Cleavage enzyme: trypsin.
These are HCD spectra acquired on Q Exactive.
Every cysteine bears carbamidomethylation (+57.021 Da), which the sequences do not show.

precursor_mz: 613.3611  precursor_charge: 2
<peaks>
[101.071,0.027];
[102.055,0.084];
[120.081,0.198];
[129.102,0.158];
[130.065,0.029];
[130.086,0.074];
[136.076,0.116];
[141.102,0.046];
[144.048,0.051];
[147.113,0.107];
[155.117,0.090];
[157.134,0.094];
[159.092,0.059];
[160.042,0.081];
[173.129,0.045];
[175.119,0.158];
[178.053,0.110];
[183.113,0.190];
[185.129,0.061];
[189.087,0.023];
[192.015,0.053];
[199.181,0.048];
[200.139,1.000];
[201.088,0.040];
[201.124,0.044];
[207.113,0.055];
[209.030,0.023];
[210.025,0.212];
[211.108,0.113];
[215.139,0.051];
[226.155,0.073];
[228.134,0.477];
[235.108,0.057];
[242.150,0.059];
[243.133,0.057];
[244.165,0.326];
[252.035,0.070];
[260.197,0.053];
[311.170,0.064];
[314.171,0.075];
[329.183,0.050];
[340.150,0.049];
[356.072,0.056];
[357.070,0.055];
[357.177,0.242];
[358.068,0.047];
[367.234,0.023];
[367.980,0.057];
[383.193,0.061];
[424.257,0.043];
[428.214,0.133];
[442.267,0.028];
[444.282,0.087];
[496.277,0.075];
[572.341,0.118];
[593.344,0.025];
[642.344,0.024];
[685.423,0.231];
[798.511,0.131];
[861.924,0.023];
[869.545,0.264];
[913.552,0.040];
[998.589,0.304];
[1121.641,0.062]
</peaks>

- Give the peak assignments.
  y1 +K (147.11), y2 +P (244.17), y4 +SL (444.28), y5 +Q (572.34), y6 +L (685.42), y7 +I (798.51), y8 +A (869.55), y9 +E (998.59), b2 +NL (228.13), b3 +E (357.18), b4 +A (428.21), y1-18 (129.10), y1-17 (130.09), y2-18 (226.16), b2-17 (211.11), b3-17 (340.15), a2 (200.14), a3 (329.18), internal-AI-28 (157.13), internal-SL-28 (173.13), internal-SL-18 (183.11), internal-AI (185.13), internal-EA (201.09), internal-SL (201.12), internal-LE-28 (215.14), internal-LQ (242.15), internal-LE (243.13), internal-LEA (314.17), internal-ILQS (442.27), imm. Q (101.07), imm. E (102.06)

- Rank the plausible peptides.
  NLEAILQSLPK
Match confidence: almost certain

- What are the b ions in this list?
  b2, b3 and b4.

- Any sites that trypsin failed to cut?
  It has none.

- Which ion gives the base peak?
  It is a2 at m/z 200.139: the first 2 residues (NL), charge 1+, minus CO.

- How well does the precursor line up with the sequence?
  Theory gives m/z 613.3612; the error is then -0.1 ppm.